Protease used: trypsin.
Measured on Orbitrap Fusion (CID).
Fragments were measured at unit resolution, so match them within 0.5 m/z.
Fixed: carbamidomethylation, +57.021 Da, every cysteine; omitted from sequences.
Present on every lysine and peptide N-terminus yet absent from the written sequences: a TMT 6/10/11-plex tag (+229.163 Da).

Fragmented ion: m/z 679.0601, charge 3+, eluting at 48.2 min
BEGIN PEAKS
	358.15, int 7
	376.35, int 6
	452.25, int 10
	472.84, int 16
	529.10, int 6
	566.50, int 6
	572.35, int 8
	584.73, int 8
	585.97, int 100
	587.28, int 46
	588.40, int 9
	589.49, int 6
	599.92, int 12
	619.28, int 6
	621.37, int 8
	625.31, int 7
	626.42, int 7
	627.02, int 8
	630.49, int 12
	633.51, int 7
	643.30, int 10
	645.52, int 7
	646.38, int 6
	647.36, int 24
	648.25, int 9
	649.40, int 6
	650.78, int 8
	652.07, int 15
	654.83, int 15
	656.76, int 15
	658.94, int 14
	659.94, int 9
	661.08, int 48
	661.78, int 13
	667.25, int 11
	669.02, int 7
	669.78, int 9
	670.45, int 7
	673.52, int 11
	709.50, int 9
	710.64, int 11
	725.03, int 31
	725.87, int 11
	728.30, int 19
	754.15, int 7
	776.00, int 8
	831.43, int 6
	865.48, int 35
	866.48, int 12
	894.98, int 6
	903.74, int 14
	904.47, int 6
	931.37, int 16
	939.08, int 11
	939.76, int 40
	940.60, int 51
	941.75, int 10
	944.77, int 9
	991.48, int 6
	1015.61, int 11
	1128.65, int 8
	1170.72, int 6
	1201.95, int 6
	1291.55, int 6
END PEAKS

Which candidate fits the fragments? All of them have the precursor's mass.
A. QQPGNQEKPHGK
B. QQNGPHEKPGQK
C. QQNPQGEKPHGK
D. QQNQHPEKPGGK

Candidate D.

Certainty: 99%
Labelled peaks: 376.35 -> y1, 472.84 -> b6-H2O^2+ or y5^2+, 572.35 -> a3, 585.97 -> y7^2+, 587.28 -> y4, 588.40 -> y4 isotope, 654.83 -> y8^2+, 709.50 -> y9-H2O^2+, 725.03 -> b8^2+, 728.30 -> b4, 865.48 -> b5, 866.48 -> b5 isotope, 944.77 -> y5, 1170.72 -> y7